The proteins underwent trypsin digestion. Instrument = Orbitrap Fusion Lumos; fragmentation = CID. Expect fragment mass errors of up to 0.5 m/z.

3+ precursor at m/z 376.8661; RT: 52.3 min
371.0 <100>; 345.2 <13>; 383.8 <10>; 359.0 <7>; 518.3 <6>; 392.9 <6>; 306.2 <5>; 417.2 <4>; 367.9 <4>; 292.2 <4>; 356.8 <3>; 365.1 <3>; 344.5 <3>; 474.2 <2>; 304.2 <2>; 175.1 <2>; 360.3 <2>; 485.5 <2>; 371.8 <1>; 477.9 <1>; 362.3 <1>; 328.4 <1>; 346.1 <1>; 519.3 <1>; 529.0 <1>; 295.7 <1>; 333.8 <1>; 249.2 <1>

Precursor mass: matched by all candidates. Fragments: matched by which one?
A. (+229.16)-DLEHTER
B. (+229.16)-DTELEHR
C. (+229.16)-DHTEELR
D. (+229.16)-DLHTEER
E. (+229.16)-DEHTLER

E
b and y ions matched to peaks: 6 for A, 4 for B, 7 for C, 5 for D and 11 for E.

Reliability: 99%
Explained peaks: 175.1 is y(1) | 304.2 is y(2) | 306.2 is b(3)++ | 345.2 is b(1) | 356.8 is b(4)++ | 371.0 is precursor-H2O+++ | 383.8 is y(6)-H2O++ | 392.9 is y(6)++ | 417.2 is y(3) | 474.2 is b(2) | 518.3 is y(4) | 519.3 is y(4) isotope